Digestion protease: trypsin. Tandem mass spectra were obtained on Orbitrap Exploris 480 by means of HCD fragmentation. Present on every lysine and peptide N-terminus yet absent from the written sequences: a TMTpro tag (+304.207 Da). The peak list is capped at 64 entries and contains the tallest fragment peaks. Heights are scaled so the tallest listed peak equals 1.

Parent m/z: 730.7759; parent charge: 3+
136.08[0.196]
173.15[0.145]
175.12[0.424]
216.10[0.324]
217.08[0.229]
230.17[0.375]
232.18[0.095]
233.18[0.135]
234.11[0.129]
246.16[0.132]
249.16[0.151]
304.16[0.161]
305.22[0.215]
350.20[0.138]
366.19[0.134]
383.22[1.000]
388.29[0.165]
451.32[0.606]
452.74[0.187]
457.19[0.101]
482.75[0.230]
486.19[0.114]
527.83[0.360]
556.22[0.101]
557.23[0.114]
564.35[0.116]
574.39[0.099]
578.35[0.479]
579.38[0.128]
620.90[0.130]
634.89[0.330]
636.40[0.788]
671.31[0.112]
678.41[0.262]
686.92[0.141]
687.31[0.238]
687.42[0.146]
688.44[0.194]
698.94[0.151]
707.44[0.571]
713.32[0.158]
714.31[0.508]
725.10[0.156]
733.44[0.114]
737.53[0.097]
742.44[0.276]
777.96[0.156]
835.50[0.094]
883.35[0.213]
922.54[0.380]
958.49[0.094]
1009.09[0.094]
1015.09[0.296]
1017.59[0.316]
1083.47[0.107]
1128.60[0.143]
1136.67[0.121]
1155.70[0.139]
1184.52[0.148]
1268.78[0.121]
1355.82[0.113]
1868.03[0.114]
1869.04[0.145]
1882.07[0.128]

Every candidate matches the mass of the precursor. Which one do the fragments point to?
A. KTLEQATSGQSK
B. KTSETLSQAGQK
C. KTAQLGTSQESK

B, which is KTSETLSQAGQK.

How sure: near certain, 99%
Interpreted peaks: 636.40 y3, 451.32 y1, 707.44 y4, 578.35 b5^2+, 922.54 y6, 527.83 b4^2+, 634.89 b6^2+, 742.44 b8^2+, 678.41 b7^2+, 305.22 tag ion, 777.96 b9^2+, 725.10 prec-NH3^3+, 1155.70 b5, 579.38 y2, 1268.78 b6, 1136.67 y8, 733.44 b8-H2O^2+, 1355.82 b7, 737.53 b1, 835.50 y5